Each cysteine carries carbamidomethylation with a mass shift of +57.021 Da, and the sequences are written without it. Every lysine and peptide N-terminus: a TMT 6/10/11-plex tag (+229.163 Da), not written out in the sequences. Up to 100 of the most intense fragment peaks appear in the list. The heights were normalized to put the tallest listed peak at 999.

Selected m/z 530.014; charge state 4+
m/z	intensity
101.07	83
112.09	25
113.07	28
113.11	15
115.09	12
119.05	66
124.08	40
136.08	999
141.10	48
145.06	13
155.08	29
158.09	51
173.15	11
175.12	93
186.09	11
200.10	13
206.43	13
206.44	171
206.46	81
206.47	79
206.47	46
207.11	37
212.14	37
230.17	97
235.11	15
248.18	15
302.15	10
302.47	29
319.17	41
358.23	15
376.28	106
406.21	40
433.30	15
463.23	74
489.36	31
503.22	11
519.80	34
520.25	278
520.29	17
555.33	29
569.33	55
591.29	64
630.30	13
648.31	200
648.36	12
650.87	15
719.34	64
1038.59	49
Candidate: ARPVSSAAS(ph)VYAGAGGSGSR (prob. 0.45) / ARPVSS(ph)AASVYAGAGGSGSR (prob. 0.30) / ARPVS(ph)SAASVYAGAGGSGSR (prob. 0.25)
Localization is not certain.
Source protein: Keratin, type I cytoskeletal 18 (KRT18, P05783); Position in protein: 26-45; Protein's organism: Homo sapiens
Fragment assignments (first sequence): 136.08 = Y immonium, 520.25 = y6, 648.31 = y8, 230.17 = intact tag, 175.12 = y1, 463.23 = y5, 719.34 = y9, 591.29 = y7, 569.33 = b10-98^2, 158.09 = y1-17, 1038.59 = b9-98, 319.17 = y3, 406.21 = y4, 207.11 = int YA-28, 519.80 = b9-98^2, 112.09 = R-17 immonium, 520.29 = b9-98^2 isotope, 650.87 = b11-98^2, 235.11 = int YA, 145.06 = int GS, 630.30 = y8-18, 200.10 = int AGA, 503.22 = y6-17, 186.09 = int GAG, 302.15 = y3-17

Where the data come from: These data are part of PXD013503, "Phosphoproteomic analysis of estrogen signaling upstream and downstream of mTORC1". The specimen is from Homo sapiens. Sample details: strain: MCF-7; material: cells; mixed conditions: estrogen; estrogen plus rapamycin. Which instrument? Q Exactive.